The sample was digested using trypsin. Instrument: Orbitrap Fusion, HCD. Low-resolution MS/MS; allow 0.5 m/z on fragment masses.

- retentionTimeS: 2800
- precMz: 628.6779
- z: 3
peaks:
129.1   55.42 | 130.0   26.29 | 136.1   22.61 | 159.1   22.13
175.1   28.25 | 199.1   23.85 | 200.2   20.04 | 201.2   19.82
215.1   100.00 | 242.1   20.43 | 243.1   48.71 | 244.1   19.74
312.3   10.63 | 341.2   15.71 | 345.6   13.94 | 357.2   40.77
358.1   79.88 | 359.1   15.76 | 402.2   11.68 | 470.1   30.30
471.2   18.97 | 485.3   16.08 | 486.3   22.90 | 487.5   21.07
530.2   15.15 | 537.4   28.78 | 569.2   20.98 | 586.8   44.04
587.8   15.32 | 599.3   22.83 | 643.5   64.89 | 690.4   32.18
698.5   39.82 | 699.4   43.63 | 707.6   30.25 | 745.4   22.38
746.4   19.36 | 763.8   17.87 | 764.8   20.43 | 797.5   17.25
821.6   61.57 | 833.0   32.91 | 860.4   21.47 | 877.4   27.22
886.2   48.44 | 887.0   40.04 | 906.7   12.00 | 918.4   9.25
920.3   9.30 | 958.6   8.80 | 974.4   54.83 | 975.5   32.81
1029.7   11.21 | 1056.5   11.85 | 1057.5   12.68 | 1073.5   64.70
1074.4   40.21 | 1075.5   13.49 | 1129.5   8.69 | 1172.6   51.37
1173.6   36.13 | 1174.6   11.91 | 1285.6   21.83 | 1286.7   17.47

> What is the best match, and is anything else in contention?
IEDLQLVVNDKSQNLR (confident, 99%)

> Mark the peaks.
y1	175.1
a2	215.1
b2	243.1
b3	358.1
b3 iso1	359.1
y3	402.2
y4	530.2
y9++	537.4
y10++	586.8
b5	599.3
y11++	643.5
y12++	707.6
y6	745.4
y13++	763.8
y14++	821.6
y7	860.4
y15++	886.2
y8	974.4
y8 iso1	975.5
y9	1073.5
y9 iso1	1074.4
y10	1172.6
y10 iso1	1173.6
y11	1285.6
y11 iso1	1286.7

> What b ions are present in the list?
b2, b3 and b5.

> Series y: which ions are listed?
y1, y3, y4, y6, y7, y8, y9, y10, y11, y12, y13, y14 and y15.

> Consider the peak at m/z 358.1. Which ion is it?
At m/z 358.1: b3, corresponding to the first 3 residues (IED), charge 1+.